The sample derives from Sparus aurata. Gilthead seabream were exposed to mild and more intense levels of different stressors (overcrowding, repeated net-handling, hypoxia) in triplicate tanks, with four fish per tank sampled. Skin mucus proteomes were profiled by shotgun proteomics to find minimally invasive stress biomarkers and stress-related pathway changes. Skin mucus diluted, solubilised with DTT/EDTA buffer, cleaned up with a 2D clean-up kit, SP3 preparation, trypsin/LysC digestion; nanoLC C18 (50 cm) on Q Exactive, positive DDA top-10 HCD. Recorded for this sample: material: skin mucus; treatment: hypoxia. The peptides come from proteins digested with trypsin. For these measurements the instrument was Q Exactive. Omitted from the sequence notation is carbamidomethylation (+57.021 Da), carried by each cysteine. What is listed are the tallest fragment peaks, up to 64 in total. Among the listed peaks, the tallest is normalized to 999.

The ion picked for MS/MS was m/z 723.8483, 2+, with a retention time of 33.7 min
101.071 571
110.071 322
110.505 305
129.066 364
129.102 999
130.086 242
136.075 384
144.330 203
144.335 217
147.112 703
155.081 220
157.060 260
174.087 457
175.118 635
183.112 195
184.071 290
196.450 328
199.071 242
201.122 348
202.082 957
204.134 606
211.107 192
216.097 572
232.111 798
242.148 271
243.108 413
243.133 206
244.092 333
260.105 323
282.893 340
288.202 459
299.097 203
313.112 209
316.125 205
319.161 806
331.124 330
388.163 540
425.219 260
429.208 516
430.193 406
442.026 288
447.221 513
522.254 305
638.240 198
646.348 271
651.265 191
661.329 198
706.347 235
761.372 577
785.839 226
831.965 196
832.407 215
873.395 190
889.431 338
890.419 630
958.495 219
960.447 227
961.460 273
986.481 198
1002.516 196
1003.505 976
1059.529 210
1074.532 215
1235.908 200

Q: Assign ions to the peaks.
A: y1 +K at 147.11 | y2 +G at 204.13 | y7 at 646.35 | y8 +D at 761.37 | y9 +A at 832.41 | y11 +VQ at 1059.53 | b2 +CV at 260.11 | b3 +Q at 388.16 | y1-H2O at 129.10 | y1-NH3 at 130.09 | a2 at 232.11 | imm. Q at 101.07

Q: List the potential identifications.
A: CVQVQADTGNIGGK
Conf.: 0.90
Next best: NSNQLENSIQNGK with an M+1 precursor 0.10
Different peptides fit this precursor.